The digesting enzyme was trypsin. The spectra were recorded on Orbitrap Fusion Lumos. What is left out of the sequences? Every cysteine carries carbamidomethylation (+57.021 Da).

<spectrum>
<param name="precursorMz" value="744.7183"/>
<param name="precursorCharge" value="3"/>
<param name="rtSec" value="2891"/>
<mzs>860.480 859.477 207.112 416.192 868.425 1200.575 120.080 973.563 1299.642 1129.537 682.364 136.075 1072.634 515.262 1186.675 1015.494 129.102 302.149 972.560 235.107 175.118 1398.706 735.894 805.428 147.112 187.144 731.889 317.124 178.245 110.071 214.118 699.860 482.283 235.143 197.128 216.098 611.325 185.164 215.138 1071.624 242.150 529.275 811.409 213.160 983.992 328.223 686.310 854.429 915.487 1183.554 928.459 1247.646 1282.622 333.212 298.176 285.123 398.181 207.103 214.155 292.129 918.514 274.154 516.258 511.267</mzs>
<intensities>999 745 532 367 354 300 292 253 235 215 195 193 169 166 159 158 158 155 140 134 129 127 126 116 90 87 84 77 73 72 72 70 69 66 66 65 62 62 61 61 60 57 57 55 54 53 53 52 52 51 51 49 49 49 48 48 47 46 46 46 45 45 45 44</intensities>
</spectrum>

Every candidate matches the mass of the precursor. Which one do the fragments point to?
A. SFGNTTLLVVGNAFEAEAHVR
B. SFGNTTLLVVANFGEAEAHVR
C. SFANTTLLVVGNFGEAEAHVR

Best fit: B

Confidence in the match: near certain
Annotation: y1 175.118 | y4 482.283 | y5 611.325 | y6 682.364 | y7 811.409 | y8 868.425 | y9 1015.494 | y10 1129.537 | y11 1200.575 | y12 1299.642 | y13 1398.706 | y13++ 699.860 | b2 235.107 | b3 292.129 | y11-NH3 1183.554 | y12-NH3 1282.622 | b9-H2O 915.487 | a2 207.112 | int(TLL) 328.223 | imm. H 110.071 | imm. F 120.080